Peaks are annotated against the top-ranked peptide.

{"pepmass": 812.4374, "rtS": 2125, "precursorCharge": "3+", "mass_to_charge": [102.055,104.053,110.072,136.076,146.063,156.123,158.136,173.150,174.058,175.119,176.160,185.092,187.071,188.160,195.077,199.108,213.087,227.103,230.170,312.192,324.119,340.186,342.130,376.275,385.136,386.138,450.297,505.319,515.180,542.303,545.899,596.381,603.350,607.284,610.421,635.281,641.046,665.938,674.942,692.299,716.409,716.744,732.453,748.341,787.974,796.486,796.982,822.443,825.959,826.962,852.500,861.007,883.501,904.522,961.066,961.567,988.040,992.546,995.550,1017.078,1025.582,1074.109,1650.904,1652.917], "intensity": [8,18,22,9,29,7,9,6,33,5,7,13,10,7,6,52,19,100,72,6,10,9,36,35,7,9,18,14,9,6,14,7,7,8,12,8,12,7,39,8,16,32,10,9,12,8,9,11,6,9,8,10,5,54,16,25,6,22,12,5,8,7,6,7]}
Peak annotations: y1 = 376.275; y3++ = 545.899; y4++ = 610.421; y5++ = 674.942; y6++ = 732.453; y7++ = 796.486; y8++ = 861.007; y9++ = 904.522; y10++ = 961.066; y11++ = 1025.582; y12++ = 1074.109; y12+++ = 716.409; b1 = 174.058; b3 = 386.138; b4 = 515.180; y5-H2O++ = 665.938; y7-NH3++ = 787.974; y8-NH3++ = 852.500; y11-NH3++ = 1017.078; a1 = 146.063; internal-DPE-H2O = 324.119; internal-PEI = 340.186; internal-DPE = 342.130; E immonium = 102.055; M immonium = 104.053; whole tag = 230.170; y12+++ iso1 = 716.744; y7++ iso1 = 796.982; y10++ iso1 = 961.567
ID: (+42.01)-MDPEISEQDEEK(+229.16)K(+229.16)K(+229.16) (confidence 99%)
Modified residues: acetylation on the N-terminus, a TMT 6/10/11-plex tag on K12, a TMT 6/10/11-plex tag on K13 and a TMT 6/10/11-plex tag on K14; Calculated mass: 2434.2870 Da; Mass error: +1.4 ppm; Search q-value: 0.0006; From protein: Rieske domain-containing protein (Rfesd, Q8K2P6); Residues: 1-14; Measured neutral mass: 2434.290 Da

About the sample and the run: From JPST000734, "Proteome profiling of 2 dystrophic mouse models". Sample species: Mus musculus. Sample details: strain: C57BL/6 background; material: tibialis anterior muscle; health: mixed: healthy and Duchenne muscular dystrophy models; multiplexed genotypes: wild type, mdx, mdx52 (3 mice each); fraction: IEF fraction 23. Digest: trypsin. Recorded with HCD fragmentation (instrument: Q Exactive).